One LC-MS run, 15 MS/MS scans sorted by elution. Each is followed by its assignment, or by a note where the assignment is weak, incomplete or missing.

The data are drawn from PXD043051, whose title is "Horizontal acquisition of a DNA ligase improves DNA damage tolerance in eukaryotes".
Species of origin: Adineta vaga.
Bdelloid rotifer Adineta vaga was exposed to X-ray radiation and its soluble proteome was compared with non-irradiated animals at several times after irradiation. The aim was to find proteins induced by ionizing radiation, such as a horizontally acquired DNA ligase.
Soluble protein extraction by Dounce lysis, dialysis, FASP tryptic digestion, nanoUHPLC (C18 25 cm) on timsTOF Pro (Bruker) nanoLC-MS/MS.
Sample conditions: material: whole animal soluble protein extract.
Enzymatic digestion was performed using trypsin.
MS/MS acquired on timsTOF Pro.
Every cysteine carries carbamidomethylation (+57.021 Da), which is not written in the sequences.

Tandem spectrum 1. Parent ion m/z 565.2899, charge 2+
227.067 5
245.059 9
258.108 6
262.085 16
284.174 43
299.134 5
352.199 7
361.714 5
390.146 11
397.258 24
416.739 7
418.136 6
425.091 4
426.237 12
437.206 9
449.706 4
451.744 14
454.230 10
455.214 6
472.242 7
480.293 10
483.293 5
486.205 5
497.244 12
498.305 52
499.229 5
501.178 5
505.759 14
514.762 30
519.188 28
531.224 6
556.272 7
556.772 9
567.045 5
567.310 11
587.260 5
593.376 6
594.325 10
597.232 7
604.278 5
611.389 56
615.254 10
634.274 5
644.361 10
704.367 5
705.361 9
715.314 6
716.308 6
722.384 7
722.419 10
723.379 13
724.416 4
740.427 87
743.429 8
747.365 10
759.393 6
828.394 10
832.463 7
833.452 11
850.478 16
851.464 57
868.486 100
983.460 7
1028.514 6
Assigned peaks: no ion series assigned
Potential peptides: unassigned

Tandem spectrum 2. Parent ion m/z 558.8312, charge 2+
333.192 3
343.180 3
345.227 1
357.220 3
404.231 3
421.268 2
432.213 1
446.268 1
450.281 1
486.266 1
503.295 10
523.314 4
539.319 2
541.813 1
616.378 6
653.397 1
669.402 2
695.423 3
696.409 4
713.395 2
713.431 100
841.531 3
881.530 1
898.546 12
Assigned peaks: 333.192 [internal FGK], 345.227 [y3], 357.220 [y7++], 404.231 [b4], 421.268 [y8++], 446.268 [y4], 486.266 [y5-NH3], 503.295 [y5], 523.314 [y10++], 539.319 [internal PLGTVA], 616.378 [y6], 695.423 [y7-H2O], 696.409 [y7-NH3], 713.431 [y7], 841.531 [y8], 881.530 [y9-NH3], 898.546 [y9]
Potential peptides: {"AFGKPLGTVAR": "confident"}

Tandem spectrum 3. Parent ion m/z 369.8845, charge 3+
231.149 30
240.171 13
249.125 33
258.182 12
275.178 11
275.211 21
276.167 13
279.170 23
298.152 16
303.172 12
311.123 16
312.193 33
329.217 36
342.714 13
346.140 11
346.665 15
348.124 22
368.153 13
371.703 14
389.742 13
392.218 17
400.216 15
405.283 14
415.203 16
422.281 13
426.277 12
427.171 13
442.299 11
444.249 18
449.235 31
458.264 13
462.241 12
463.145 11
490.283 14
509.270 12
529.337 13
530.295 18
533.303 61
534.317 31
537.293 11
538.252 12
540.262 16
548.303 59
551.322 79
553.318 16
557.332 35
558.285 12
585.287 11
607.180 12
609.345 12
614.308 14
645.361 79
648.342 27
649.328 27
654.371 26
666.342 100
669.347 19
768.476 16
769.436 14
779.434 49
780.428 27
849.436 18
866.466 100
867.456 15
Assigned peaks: no ion series assigned
Potential peptides: unassigned

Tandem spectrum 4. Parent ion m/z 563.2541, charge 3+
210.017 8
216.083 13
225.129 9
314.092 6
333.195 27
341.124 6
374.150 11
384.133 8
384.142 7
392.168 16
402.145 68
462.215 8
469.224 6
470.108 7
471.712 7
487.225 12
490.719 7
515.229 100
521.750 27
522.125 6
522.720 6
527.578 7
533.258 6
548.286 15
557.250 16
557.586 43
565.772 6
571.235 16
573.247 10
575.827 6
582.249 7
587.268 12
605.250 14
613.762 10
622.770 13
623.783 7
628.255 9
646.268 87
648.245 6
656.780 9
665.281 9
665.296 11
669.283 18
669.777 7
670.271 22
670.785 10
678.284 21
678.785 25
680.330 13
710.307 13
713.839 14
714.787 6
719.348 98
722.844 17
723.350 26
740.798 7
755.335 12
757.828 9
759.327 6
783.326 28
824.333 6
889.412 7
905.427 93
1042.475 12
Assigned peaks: 216.083 [a2], 333.195 [y2], 374.150 [a4], 384.133 [b4-H2O], 392.168 [b7++], 402.145 [b4], 515.229 [b5], 521.750 [y8++], 548.286 [y4], 557.250 [precursor-H2O+++], 557.586 [precursor-NH3+++], 587.268 [y9++], 605.250 [b11-H2O++], 628.255 [b6-H2O], 646.268 [b6], 669.283 [b12-H2O++], 669.777 [b12-NH3++], 678.284 [b12++], 678.785 [b12++ M+1], 713.839 [y12-H2O++], 719.348 [y6], 722.844 [y12++], 723.350 [y12++ M+1], 755.335 [a7], 783.326 [b7], 905.427 [y7], 1042.475 [y8]
Potential peptides: {"CT[-18.0106]SAIMHWGNSQWK": "tentative", "CTS[-18.0106]AIMHWGNSQWK": "tentative"}

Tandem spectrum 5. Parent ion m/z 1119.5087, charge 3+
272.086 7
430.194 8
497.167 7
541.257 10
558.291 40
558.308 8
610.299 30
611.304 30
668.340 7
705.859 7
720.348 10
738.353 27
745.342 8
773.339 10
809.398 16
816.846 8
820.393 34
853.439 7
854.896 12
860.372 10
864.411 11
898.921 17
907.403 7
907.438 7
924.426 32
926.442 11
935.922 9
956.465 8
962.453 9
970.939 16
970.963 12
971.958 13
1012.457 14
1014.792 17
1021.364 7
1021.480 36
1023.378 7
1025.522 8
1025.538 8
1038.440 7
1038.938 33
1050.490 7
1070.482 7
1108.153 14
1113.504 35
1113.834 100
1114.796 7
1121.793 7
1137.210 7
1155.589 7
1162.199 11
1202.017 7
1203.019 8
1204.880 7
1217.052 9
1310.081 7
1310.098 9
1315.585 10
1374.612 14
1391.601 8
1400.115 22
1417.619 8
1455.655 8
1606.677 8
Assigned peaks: 610.299 [y5], 738.353 [y6], 809.398 [y7], 854.896 [b16-NH3++], 907.403 [y8-NH3], 924.426 [y8], 970.939 [b19++], 1012.457 [b20-H2O++], 1021.480 [b20++], 1070.482 [y9-NH3], 1113.504 [precursor-H2O+++], 1113.834 [precursor-NH3+++], 1202.017 [y23++], 1217.052 [b24++], 1310.081 [b26++], 1315.585 [y12]
Potential peptides: {"DPSNKPPVPGQQQENSSGATGGNYDAQGGWYK plus a sodium ion in place of a proton (+21.982 Da), site not determined": "tentative"}

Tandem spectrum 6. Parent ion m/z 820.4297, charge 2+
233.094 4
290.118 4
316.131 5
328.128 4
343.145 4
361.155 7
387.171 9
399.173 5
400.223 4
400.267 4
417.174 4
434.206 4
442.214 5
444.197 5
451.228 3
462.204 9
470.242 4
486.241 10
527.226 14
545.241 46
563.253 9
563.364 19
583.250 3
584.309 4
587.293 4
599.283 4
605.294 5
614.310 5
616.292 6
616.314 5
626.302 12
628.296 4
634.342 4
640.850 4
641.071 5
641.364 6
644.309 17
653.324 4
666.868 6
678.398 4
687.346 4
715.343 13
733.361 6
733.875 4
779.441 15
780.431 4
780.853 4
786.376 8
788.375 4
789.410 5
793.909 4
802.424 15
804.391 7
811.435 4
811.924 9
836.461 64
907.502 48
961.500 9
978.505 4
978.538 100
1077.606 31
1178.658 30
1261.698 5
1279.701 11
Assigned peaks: 233.094 [internal TM], 290.118 [b3], 343.145 [b4-H2O], 361.155 [b4], 434.206 [a5], 444.197 [b5-H2O], 462.204 [b5], 545.241 [b6-H2O], 563.253 [b6], 563.364 [y4], 644.309 [b7-H2O], 666.868 [y13-H2O++], 678.398 [y5], 715.343 [b8-H2O], 733.361 [b8], 779.441 [y6], 786.376 [b9-H2O], 804.391 [b9], 811.435 [precursor-H2O++], 811.924 [precursor-NH3++], 836.461 [y7], 907.502 [y8], 961.500 [y9-NH3], 978.538 [y9], 1077.606 [y10], 1178.658 [y11], 1261.698 [y12-H2O], 1279.701 [y12]
Potential peptides: {"GTMATTVAAGTDFLKR": "confident"}

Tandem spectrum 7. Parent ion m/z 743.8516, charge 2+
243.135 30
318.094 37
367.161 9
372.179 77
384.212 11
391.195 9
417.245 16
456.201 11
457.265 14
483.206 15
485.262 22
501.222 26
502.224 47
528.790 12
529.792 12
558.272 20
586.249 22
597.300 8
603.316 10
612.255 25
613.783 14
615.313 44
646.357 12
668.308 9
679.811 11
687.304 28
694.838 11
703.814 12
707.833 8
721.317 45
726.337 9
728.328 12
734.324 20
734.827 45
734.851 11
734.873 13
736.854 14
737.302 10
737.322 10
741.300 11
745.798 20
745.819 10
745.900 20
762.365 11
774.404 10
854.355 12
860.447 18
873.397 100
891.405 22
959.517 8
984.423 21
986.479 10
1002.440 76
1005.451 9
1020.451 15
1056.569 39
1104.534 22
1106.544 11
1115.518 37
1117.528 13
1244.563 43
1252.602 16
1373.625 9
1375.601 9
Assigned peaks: 243.135 [b2], 372.179 [b3], 391.195 [y3], 457.265 [a4], 485.262 [b4], 501.222 [internal EELE], 502.224 [y4], 558.272 [y9++], 597.300 [y5-H2O], 613.783 [y10-H2O++], 615.313 [y5], 687.304 [y11++], 726.337 [y6-H2O], 734.851 [precursor-H2O++], 873.397 [y7], 984.423 [y8-H2O], 1002.440 [y8], 1115.518 [y9], 1244.563 [y10], 1373.625 [y11]
Potential peptides: {"IEELEEELE[-18.0106]SER": "leaning"}

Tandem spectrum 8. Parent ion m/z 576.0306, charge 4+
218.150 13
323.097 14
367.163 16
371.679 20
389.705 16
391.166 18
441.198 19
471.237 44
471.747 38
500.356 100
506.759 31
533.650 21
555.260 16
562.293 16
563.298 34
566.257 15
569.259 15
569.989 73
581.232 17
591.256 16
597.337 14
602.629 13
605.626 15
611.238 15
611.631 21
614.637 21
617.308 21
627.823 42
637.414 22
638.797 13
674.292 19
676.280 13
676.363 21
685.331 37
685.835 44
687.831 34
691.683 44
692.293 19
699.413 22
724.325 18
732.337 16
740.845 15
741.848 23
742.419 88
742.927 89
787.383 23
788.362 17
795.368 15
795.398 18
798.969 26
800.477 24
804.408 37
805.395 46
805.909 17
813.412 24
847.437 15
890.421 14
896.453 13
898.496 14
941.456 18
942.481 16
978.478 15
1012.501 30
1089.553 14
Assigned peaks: 218.150 [y2], 471.237 [y8++], 506.759 [y9++], 563.298 [y10++], 591.256 [b5-NH3], 627.823 [y11++], 674.292 [b6-NH3], 676.363 [y6], 685.331 [y12++], 685.835 [y12++ M+1], 740.845 [b13-NH3++], 787.383 [b7-NH3], 804.408 [b7], 805.909 [y14++], 847.437 [y15++], 941.456 [y8], 1012.501 [y9]
Potential peptides: {"DNQIHT[-18.0106]LQDEIAHQDETIAK": "tentative", "D[-18.0106]NQIHTLQDEIAHQDETIAK": "doubtful"}

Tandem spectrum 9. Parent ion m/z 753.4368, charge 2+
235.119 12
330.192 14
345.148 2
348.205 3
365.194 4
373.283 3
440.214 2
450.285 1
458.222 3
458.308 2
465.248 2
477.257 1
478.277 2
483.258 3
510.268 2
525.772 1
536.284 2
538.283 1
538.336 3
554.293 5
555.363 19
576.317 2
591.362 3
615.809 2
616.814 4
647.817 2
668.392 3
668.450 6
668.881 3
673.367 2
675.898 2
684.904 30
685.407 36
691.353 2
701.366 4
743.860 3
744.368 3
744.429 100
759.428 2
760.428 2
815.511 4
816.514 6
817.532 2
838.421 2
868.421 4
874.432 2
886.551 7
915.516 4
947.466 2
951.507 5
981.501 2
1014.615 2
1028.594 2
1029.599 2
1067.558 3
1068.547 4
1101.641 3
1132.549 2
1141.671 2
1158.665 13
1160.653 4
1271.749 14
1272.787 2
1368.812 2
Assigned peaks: no ion series assigned
Potential peptides: unidentified

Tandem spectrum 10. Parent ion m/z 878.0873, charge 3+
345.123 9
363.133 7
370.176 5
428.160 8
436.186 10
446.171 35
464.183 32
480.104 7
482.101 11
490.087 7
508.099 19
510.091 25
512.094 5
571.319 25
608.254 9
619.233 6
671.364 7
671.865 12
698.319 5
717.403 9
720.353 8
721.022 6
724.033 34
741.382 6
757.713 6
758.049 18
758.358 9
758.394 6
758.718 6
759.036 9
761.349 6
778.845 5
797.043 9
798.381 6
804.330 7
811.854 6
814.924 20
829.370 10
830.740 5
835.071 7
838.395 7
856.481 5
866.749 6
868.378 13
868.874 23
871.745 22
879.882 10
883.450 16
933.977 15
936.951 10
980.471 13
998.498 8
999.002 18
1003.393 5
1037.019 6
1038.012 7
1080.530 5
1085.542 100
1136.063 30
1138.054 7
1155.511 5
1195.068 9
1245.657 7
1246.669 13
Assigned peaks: 717.403 [y6], 741.382 [y12++], 797.043 [y19+++], 814.924 [y13++], 856.481 [y7-NH3], 871.745 [precursor-H2O+++], 879.882 [b14++], 883.450 [y14++], 933.977 [y15++], 998.498 [y16++], 999.002 [y16++ M+1], 1003.393 [b8], 1195.068 [y19++]
Potential peptides: {"ELDDYETHFTVMNYRPNAFLR at M+1": "fairly confident"}

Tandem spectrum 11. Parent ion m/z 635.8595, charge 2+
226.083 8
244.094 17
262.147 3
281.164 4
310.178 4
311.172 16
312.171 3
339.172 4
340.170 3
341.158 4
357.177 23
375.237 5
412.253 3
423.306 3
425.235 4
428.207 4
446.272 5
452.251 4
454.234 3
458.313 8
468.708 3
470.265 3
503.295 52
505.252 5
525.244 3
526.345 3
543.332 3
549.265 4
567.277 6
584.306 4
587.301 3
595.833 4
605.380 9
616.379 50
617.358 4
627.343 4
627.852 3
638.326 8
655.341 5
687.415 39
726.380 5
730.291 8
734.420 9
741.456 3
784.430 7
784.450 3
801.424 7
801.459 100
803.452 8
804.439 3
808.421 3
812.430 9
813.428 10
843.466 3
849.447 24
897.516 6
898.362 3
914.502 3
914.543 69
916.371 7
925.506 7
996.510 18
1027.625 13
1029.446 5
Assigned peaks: no ion series assigned
Potential peptides: unassigned

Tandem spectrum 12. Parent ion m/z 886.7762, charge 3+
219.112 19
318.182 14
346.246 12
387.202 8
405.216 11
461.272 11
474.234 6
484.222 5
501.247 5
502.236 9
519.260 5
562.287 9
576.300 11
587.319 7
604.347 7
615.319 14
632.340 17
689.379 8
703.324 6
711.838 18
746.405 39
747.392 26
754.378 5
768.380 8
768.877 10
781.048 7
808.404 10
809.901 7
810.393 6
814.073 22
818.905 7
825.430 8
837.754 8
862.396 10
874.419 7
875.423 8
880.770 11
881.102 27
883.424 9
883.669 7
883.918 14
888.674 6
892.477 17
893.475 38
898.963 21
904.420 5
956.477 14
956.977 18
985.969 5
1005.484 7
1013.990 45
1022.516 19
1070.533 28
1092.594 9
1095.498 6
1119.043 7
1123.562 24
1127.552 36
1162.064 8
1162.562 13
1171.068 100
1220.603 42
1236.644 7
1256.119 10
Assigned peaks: 219.112 [b2], 318.182 [b3], 387.202 [b4-H2O], 405.216 [b4], 501.247 [b5-H2O], 502.236 [b5-NH3], 519.260 [b5], 562.287 [y10++], 703.324 [b12-NH3++], 711.838 [b12++], 768.380 [b13++], 768.877 [b13++ M+1], 781.048 [y20+++], 814.073 [y21+++], 825.430 [y14++], 837.754 [y22+++], 862.396 [b8], 880.770 [precursor-H2O+++], 881.102 [precursor-NH3+++], 898.963 [y15++], 1070.533 [y18++], 1119.043 [y19-NH3++], 1123.562 [y10], 1127.552 [y19++], 1162.064 [y20-H2O++], 1162.562 [y20-NH3++], 1171.068 [y20++], 1220.603 [y21++], 1236.644 [y11], 1256.119 [y22++]
Potential peptides: {"FAVSNAEE[+14.0157]FRQELSEFGVDDVKK": "doubtful", "FAVSNAE[+14.0157]EFRQELSEFGVDDVKK": "doubtful"}

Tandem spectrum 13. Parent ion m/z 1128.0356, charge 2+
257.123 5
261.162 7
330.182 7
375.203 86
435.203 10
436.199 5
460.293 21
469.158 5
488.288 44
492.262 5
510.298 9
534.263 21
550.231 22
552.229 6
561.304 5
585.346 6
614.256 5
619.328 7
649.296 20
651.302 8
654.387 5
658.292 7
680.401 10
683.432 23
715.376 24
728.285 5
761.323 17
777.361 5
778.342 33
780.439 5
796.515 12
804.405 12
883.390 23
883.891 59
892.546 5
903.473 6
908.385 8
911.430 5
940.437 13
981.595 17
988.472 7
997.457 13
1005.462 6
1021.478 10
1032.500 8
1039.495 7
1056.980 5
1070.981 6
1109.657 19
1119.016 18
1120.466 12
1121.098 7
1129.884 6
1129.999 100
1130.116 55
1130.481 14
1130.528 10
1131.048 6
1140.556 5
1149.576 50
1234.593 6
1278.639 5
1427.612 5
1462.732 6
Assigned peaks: 261.162 [b2], 375.203 [b3], 435.203 [y3], 460.293 [a4], 488.288 [b4], 550.231 [y4], 585.346 [b5], 649.296 [y5], 761.323 [y6-NH3], 778.342 [y6], 883.891 [y15++], 940.437 [y16++], 997.457 [y17++], 1021.478 [y8-NH3], 1070.981 [y18++], 1119.016 [precursor-NH3++]
Potential peptides: {"IFNLPDQGDDTFIEVDMER at M+1": "fairly confident"}

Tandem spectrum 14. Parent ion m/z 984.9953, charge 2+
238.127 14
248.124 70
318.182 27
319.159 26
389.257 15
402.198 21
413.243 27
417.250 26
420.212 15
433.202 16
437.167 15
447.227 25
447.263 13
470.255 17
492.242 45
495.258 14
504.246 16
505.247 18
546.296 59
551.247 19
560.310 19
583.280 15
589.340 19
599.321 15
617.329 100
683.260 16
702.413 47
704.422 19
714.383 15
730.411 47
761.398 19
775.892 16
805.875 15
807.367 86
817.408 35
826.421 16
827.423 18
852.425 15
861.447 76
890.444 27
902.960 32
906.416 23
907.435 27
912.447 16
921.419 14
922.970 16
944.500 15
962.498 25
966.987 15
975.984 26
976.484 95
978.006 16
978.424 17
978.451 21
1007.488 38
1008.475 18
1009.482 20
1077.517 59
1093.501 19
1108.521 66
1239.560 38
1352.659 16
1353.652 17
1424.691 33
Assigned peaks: 248.124 [y2], 318.182 [b3], 319.159 [y3], 389.257 [a4], 402.198 [y4-H2O], 413.243 [internal IVEA], 417.250 [b4], 420.212 [y4], 447.227 [internal LMTT], 504.246 [y9++], 546.296 [b5], 583.280 [y5], 599.321 [b6-H2O], 617.329 [b6], 730.411 [b7], 807.367 [y7], 817.408 [y15-H2O++], 852.425 [b16-H2O++], 861.447 [b8], 902.960 [b17-H2O++], 906.416 [y8], 944.500 [b9-H2O], 962.498 [b9], 975.984 [precursor-H2O++], 976.484 [precursor-NH3++], 1007.488 [y9], 1108.521 [y10], 1239.560 [y11], 1352.659 [y12], 1353.652 [y12 M+1]
Potential peptides: {"FGIVEALMTTVHSYTATQ": "confident"}

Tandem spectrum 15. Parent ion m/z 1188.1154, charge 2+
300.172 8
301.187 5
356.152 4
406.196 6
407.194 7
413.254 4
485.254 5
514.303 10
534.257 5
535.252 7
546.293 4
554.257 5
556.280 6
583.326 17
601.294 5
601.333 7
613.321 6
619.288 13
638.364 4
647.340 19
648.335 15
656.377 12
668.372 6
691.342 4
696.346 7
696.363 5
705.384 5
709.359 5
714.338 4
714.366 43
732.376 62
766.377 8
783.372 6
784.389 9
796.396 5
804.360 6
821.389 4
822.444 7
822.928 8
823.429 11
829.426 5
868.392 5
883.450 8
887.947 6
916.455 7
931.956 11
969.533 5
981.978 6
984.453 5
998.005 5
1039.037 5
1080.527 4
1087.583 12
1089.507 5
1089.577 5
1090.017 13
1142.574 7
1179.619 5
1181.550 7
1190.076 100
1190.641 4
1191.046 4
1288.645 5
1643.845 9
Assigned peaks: no ion series assigned
Potential peptides: none found